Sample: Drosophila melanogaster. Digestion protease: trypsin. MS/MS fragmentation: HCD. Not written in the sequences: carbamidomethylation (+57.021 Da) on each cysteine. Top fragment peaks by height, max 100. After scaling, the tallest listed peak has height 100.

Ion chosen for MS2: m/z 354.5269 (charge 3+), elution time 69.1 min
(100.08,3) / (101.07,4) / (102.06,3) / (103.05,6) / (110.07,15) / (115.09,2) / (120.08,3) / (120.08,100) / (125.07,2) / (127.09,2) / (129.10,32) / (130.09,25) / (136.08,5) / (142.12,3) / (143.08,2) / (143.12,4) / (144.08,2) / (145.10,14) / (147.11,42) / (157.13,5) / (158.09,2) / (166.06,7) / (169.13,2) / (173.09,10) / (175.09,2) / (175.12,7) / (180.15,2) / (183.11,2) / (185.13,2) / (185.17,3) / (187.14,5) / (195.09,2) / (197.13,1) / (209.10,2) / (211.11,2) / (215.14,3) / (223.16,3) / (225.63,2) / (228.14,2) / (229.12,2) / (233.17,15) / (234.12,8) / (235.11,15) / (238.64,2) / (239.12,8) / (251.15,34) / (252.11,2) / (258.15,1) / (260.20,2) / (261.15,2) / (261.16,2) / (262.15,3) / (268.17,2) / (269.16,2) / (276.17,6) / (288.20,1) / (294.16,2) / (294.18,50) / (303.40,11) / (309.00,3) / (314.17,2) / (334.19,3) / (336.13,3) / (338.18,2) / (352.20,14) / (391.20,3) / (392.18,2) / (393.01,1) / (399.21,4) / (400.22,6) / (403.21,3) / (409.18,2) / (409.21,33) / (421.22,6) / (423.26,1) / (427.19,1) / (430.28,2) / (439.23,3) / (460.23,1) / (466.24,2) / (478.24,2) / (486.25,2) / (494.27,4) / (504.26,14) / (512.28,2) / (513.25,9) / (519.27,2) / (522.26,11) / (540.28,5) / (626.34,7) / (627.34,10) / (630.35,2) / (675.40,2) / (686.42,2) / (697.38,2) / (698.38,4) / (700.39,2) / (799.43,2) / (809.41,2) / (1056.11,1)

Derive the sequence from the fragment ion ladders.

The precursor m/z of 354.5269 at charge 3+ translates to a neutral mass of 1060.559 Da.

In the y series, reading runs from the C-terminus and begins at water plus a proton (19.018):
y1 147.11: +128.09 = K
y2 294.18: +147.07 = F
y3 409.21: +115.03 = D
The last y ion falls 652.36 short of MH+, which corresponds to a gap, left open

b-ion series, N-terminus onward, starting at 1.007 (a proton):
b2 251.15: +250.14 = a gap that fits H + L/I (order open)
b3 352.20: +101.05 = T
b4 439.23: +87.03 = S
b5 540.28: +101.05 = T

The complement of y 409.21 lies 113.08 from b 540.28: L/I

Sequence with mass gaps: (250.14 Da)TSTLDFK. Read L as L or I.

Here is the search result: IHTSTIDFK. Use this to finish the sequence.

250.14 Da is IH, whose residues add up to 250.143.
Whole peptide: calculated 1060.555 Da, measured 1060.559.

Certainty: almost certain, 99%
Fragment ions: 110.07: imm H | 120.08: imm F | 129.10: y1-H2O | 130.09: y1-NH3 | 147.11: y1 | 187.14: int TI-CO | 197.13: int TI-H2O | 215.14: int TI | 223.16: a2 | 229.12: int ID | 239.12: int HT | 251.15: b2 | 276.17: y2-H2O | 294.18: y2 | 334.19: b3-H2O | 352.20: b3 | 391.20: y3-H2O | 392.18: y3-NH3 | 409.21: y3 | 421.22: b4-H2O | 427.19: int HTST | 439.23: b4 | 512.28: a5 | 540.28: b5
Likely co-fragmented peptide: FLTALNHSR (3+, m/z 353.53): 175.12: y1 | 261.16: b2 | 262.15: y2 | 399.21: y3 | 513.25: y4 | 626.34: y5 | 697.38: y6